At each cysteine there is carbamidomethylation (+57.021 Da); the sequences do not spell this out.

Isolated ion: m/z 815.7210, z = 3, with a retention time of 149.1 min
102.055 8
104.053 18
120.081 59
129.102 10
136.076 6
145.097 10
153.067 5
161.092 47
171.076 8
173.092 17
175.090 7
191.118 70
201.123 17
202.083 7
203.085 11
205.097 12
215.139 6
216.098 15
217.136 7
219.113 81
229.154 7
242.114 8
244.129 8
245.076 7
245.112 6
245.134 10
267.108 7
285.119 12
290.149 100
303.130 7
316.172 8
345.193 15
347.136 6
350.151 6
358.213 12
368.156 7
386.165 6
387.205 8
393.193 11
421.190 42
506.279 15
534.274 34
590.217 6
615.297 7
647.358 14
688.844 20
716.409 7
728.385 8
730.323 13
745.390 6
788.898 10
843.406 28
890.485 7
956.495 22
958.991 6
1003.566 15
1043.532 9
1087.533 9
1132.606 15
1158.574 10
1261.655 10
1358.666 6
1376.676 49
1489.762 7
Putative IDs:
* AFAMIIDKLEEDISSSMTNSTAA	99%
Elemental formula: C103H169N25O39S2
Monoisotopic mass: 2444.1451 Da
Precursor mass error: -1.6 ppm
Share of listed intensity explained: 77%
Backbone bonds with an ion: 13 of 22
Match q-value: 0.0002
Protein match: Poly(rC)-binding protein 2 (PCBP2, Q15366)
Position in protein: 71-93
Species: Homo sapiens
Neutral mass: 2444.141 Da
Termini: one end was not made by the enzyme
Peaks accounted for: 102.055 [immonium E] | 104.053 [immonium M] | 120.081 [immonium F] | 145.097 [int TA-CO] | 161.092 [y2] | 173.092 [int TA] | 175.090 [int AM-CO] | 191.118 [a2] | 201.123 [int IS] | 202.083 [int NS] | 203.085 [int AM] | 216.098 [int TN] | 217.136 [int MI-CO] | 219.113 [b2] | 244.129 [y3-H2O] | 245.076 [int ED] | 245.134 [int MI] | 285.119 [int TNS-H2O] | 290.149 [b3] | 303.130 [int TNS] | 316.172 [int AMI] | 347.136 [int MTN] | 350.151 [int FAM] | 358.213 [int MII] | 393.193 [a4] | 421.190 [b4] | 506.279 [a5] | 534.274 [b5] | 647.358 [b6] | 688.844 [b12^2+] | 745.390 [b13^2+] | 788.898 [b14^2+] | 890.485 [b8] | 1003.566 [b9] | 1132.606 [b10] | 1261.655 [b11] | 1358.666 [b12-H2O] | 1376.676 [b12] | 1489.762 [b13]

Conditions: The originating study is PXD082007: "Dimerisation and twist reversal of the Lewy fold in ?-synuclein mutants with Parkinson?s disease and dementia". The sample derives from Homo sapiens. Experimental condition: material: brain; extract: sarkosyl-insoluble fraction; method: label-free LC-MS/MS, Q Exactive Plus. The proteins were cleaved with trypsin. Dissociation method: HCD.